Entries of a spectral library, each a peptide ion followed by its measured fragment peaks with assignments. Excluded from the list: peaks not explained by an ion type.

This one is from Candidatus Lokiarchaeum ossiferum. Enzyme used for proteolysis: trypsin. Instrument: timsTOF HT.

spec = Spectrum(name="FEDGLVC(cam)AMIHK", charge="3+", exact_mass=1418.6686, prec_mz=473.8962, mz=np.array([249.126, 266.161, 277.116, 284.176, 286.138, 302.097, 382.192, 392.147, 431.157, 486.259, 528.297, 534.254, 562.251, 599.335, 759.362, 858.436]), intensity=np.array([13, 22, 28, 11, 10, 21, 16, 11, 20, 11, 24, 51, 11, 100, 96, 57]), assignment=["a2", "y2-H2O", "b2", "y2", "int DGL", "int EDG", "int MIH", "b3", "b4-H2O", "y8++", "y4", "a5", "b5", "y5", "y6", "y7"])
Chance of being right: 0.99

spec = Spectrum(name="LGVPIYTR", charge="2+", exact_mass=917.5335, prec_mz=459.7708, mz=np.array([325.185, 422.204, 439.227, 534.304, 535.290, 552.316, 632.340, 649.366, 805.458]), intensity=np.array([14, 1, 18, 2, 1, 28, 9, 100, 22]), assignment=["y5++", "y3-NH3", "y3", "y4-H2O", "y4-NH3", "y4", "y5-NH3", "y5", "y7"])
Chance of being right: 0.99